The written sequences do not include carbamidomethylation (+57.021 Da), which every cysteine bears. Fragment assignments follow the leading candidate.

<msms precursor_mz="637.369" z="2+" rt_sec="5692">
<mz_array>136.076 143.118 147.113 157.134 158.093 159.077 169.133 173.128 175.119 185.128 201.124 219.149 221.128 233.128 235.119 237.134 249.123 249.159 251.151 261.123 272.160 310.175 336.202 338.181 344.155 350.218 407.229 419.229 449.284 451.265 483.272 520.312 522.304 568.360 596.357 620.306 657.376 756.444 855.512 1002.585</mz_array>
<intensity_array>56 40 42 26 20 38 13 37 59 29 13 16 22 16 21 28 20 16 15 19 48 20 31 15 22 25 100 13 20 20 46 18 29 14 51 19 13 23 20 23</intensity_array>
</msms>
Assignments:
  136.076 imm(Y)
  147.113 y1
  159.077 b2
  272.160 b3
  310.175 y2
  336.202 int(VVH)
  350.218 int(VHI)
  407.229 y3
  419.229 b4
  449.284 int(VVHI)
  483.272 int(FVVH)
  520.312 y4
  657.376 y5
  756.444 y6
  855.512 y7
  1002.585 y8
Sequence: TGIFVVHIPYK (0.99)
Modifications: none
Matched intensity: 48%
Bond coverage: 9 of 10
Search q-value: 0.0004
Source protein: Extra-cytoplasmic Solute Receptor (bug, Q1LIR8)
Species: Cupriavidus metallidurans
Neutral mass: 1272.723 Da
Termini: one end was not made by the enzyme
Order taken from the database: T1-G2

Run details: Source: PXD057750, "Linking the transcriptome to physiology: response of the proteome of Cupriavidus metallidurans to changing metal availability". The sample material stems from Cupriavidus metallidurans CH34. Conditions of this sample: medium: Tris-buffered mineral salt medium with sodium gluconate. Enzyme used for proteolysis: trypsin. How were the spectra acquired? On Orbitrap Exploris 480, using HCD.